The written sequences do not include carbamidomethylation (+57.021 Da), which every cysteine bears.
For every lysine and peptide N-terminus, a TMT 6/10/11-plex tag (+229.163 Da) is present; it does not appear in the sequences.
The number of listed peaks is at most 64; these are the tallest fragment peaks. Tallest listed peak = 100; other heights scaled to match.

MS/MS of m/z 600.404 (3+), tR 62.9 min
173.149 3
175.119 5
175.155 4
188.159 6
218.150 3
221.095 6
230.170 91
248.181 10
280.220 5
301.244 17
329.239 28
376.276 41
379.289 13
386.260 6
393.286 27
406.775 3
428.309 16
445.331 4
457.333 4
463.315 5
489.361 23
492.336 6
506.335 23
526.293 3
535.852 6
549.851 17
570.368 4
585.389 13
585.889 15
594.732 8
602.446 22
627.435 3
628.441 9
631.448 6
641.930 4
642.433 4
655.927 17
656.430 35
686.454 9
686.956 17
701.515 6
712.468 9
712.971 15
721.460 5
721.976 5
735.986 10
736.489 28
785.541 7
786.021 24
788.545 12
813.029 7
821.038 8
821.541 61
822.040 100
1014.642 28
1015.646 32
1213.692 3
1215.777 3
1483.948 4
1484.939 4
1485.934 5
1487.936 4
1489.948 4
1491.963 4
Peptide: VVKPESVLIK - 99%
PTMs: only the fixed ones | Protein: Symplekin (Sympk, Q80X82) | Species: Mus musculus | Precursor neutral mass: 1798.190 Da | Residues the ladder does not order: P4-E5
Peak annotations: 230.170 [intact tag]; 301.244 [a1]; 329.239 [b1]; 376.276 [y1]; 386.260 [y5-NH3++]; 393.286 [b3++]; 428.309 [b2]; 489.361 [y2]; 506.335 [b5++]; 549.851 [b6++]; 594.732 [p-NH3+++]; 602.446 [y3]; 655.927 [b8++]; 686.454 [y8++]; 701.515 [y4]; 712.468 [b9++]; 735.986 [y9++]; 788.545 [y5]; 1014.642 [y7]; 1015.646 [y7 isotope]

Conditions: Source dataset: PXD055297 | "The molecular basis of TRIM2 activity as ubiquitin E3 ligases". Species listed for the study: Homo sapiens and Mus musculus. The sample: method: TMT isobaric labelling, high pH reversed-phase fractionation, nanoLC-MS/MS DDA; fraction: fraction 7. Proteins were subjected to digestion with trypsin. For these spectra the fragmentation method was HCD.